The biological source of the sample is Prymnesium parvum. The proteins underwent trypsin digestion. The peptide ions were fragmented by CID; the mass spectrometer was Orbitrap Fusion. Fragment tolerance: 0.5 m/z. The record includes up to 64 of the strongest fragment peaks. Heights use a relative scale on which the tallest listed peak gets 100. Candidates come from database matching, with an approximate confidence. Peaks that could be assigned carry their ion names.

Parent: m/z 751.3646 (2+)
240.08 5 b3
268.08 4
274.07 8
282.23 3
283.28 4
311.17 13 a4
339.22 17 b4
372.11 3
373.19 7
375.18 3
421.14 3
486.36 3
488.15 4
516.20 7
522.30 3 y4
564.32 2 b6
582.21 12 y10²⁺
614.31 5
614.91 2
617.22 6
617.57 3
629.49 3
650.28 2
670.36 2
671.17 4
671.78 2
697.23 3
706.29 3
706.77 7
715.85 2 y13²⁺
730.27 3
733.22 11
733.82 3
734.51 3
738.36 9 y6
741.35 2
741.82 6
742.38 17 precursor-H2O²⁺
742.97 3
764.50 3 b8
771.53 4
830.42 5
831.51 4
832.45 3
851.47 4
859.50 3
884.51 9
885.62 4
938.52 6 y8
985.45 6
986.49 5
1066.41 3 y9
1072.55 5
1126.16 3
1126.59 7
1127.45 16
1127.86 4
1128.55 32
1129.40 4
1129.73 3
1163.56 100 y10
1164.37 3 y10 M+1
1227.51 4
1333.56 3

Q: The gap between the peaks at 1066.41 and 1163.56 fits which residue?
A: A residue mass of 97.05, that of proline (P), matches the observed gap of 97.15.

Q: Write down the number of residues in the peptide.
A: Length: 14 residues.

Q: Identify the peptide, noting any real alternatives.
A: APAVPQSLSESEMR
Est. probability: 99%

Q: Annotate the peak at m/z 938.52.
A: Ion: y8. m/z: 938.52. Corresponds to the last 8 residues (SLSESEMR), charge 1+.

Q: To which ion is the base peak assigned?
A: m/z 1163.56 is y10: the last 10 residues (PQSLSESEMR), charge 1+.

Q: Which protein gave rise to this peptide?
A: PDZ domain-containing protein (AB1Y20_000317, A0AB34K522), residues 75 to 88.

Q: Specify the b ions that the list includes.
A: b3, b4, b6 and b8.